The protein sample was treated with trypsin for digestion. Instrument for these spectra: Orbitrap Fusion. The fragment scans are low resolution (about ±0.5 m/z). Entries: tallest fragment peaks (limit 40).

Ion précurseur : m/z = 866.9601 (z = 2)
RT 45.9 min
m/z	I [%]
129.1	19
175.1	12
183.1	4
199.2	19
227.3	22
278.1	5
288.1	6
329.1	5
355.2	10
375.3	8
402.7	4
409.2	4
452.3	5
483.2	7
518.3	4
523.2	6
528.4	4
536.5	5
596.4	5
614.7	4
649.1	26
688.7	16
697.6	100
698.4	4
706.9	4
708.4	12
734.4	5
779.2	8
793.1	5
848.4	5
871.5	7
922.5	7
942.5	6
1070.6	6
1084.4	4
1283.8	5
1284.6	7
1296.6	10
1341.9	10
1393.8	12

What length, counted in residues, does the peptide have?
17 residues long.

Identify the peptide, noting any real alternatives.
LIIPPEQAYGPAGGGHR, probability 99%

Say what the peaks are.
175.1 y1, 483.2 y5, 708.4 y8, 871.5 y9, 942.5 y10, 1070.6 y11, 1296.6 y13, 649.1 y13(2+), 1393.8 y14, 697.6 y14(2+), 227.3 b2, 688.7 y14-18(2+), 199.2 a2

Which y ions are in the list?
y1, y5, y8, y9, y10, y11, y13 and y14.

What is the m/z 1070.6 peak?
The ion at m/z 1070.6 is y11, corresponding to the last 11 residues (QAYGPAGGGHR), charge 1+.

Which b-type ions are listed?
b2.